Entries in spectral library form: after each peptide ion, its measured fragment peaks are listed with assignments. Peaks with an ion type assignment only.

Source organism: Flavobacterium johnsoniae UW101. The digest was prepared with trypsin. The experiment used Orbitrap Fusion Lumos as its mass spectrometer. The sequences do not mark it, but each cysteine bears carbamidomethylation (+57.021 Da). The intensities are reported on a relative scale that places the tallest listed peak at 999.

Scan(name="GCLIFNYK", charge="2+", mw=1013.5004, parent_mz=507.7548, mz_array=[120.080,129.101,130.085,133.042,136.075,147.112,190.064,199.179,200.047,218.058,227.174,233.163,234.123,246.126,250.117,261.159,262.117,274.120,278.112,292.164,310.175,331.142,374.242,375.201,407.190,424.217,425.180,488.284,538.263,553.276,554.258,571.284,684.367,780.428,797.450], intensity_array=[156,131,49,28,66,143,238,171,22,999,145,50,47,113,131,71,285,44,52,45,428,220,37,194,181,409,93,77,46,22,124,823,671,42,642], ion=["Imm-F","y1-H2O","y1-NH3","Imm-C(cam)","Imm-Y","y1","a2","int LI-CO","b2-H2O","b2","int LI","int IF-CO","int FN-CO","int CL-CO","int NY-CO","int IF","int FN","int CL","int NY","y2-H2O","y2","b3","int LIF","int IFN","y3-NH3","y3","int FNY","int LIFN","int IFNY","y4-H2O","y4-NH3","y4","y5","y6-NH3","y6"])
Conf.: firm

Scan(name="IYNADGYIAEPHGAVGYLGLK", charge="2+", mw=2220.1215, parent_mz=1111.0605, mz_array=[186.086,235.118,249.158,277.153,278.112,301.113,317.217,334.175,336.118,349.149,358.134,363.176,391.196,430.301,449.201,464.176,519.264,593.363,617.254,634.281,650.384,749.452,769.348,780.317,797.342,820.489,877.510,1014.567,1222.651,1240.662,1311.698,1424.779,1644.861], intensity_array=[257,232,680,471,295,148,521,178,204,213,159,238,463,327,166,173,189,150,202,159,662,392,151,197,199,249,999,374,184,226,853,416,216], ion=["int NA","int PH","a2","b2","int YN","int NAD","y3","int GYI","int DGY","int YNA","int NADG","int PHGA","b3","y4","int DGYI","int YNAD","int PHGAVG","y5","b6-NH3","b6","y6","y7","a7","b7-NH3","b7","y8","y9","y10","y12-H2O","y12","y13","y14","y16"])
Conf.: firm

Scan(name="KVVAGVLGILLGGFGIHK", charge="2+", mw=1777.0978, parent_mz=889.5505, mz_array=[147.112,171.112,200.174,210.159,228.133,266.160,284.171,284.196,299.243,309.227,327.202,327.237,341.217,370.281,375.202,398.274,427.302,454.275,455.296,526.368,554.365,715.387,724.468,828.473,941.552,950.630,1111.655,1224.738,1380.821,1451.867], intensity_array=[180,177,364,175,586,772,951,227,236,411,628,207,198,195,371,322,188,440,384,415,522,848,193,593,687,193,999,960,638,412], ion=["y1","int VA","a2","b2-H2O","int VAG","y2-H2O","y2","int LGI","a3","b3-H2O","int VVAG","b3","int AGVL","a4","int LGGF","b4","a5","y4","b5","a6","b6","y7","b8","y8","y9","b10","y11","y12","y14","y15"])
Conf.: firm